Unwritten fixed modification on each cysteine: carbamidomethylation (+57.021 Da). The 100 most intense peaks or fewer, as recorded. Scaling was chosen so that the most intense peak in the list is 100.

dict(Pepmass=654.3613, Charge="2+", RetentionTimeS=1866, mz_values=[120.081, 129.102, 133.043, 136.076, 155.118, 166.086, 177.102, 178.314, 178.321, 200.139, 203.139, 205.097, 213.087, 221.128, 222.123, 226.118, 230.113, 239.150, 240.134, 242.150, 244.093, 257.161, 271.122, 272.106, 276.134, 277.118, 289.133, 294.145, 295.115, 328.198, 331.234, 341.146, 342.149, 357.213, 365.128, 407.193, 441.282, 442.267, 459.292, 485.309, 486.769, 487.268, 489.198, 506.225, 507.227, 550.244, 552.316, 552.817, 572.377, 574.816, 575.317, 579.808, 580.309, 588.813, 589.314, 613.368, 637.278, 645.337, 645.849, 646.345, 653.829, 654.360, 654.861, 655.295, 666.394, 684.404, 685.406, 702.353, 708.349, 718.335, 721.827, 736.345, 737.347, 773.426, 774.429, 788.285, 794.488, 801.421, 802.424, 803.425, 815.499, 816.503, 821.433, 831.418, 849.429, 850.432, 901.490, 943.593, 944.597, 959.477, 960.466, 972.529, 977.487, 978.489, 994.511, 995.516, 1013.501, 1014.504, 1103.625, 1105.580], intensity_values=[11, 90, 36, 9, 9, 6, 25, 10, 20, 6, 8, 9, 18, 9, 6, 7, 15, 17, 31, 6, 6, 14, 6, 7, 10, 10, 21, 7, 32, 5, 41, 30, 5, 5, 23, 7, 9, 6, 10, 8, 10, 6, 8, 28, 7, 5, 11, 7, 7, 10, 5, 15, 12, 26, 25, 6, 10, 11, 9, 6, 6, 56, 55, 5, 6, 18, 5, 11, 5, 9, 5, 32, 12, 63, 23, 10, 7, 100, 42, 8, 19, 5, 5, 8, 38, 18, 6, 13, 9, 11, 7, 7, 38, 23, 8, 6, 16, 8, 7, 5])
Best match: GFCKGSVIQKAL (0.99)
Formula: C58H98N16O16S; Calculated mass: 1306.7067 Da; Backbone bonds with an ion: 10 of 11; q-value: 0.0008; Protein: Alpha-2-HS-glycoprotein (AHSG, P12763); Organism: Bos taurus; Measured neutral mass: 1306.708 Da; Order taken from the database: G1-F2
Explained peaks: 654.360 (prec 2+), 654.861 (prec 2+ isotope), 331.234 (y3), 977.487 (b9), 849.429 (b8), 133.043 (C(cam) immonium), 736.345 (b7), 588.813 (b11 2+), 177.102 (a2), 589.314 (b11 2+ isotope), 978.489 (b9 isotope), 365.128 (b3), 815.499 (y8), 850.432 (b8 isotope), 579.808 (b11-H2O 2+), 943.593 (y9), 737.347 (b7 isotope), 580.309 (b11-H2O 2+ isotope), 552.316 (y10 2+), 959.477 (b9-H2O), 120.081 (F immonium), 459.292 (y4), 637.278 (b6), 205.097 (b2), 441.282 (y4-H2O), 645.849 (prec-NH3 2+), 718.335 (b7-H2O), 944.597 (y9 isotope), 831.418 (b8-H2O), 203.139 (y2), 572.377 (y5), 552.817 (y10 2+ isotope), 1103.625 (y10), 960.466 (b9-NH3), 442.267 (y4-NH3), 328.198 (internal-QKA), 821.433 (a8), 708.349 (a7), 550.244 (b5), 816.503 (y8 isotope), 1105.580 (b10), 357.213 (internal-GSVI)

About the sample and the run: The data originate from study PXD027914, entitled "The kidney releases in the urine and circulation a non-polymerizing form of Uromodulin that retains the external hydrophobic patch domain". The sample derives from Homo sapiens. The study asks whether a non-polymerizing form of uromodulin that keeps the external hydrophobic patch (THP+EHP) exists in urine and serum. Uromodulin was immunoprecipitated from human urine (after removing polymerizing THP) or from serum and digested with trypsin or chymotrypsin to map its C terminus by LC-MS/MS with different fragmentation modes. Sample details: method: Orbitrap Fusion Lumos, chymotrypsin digest, EThcD. Protein cleavage by chymotrypsin. Precursors were fragmented using HCD.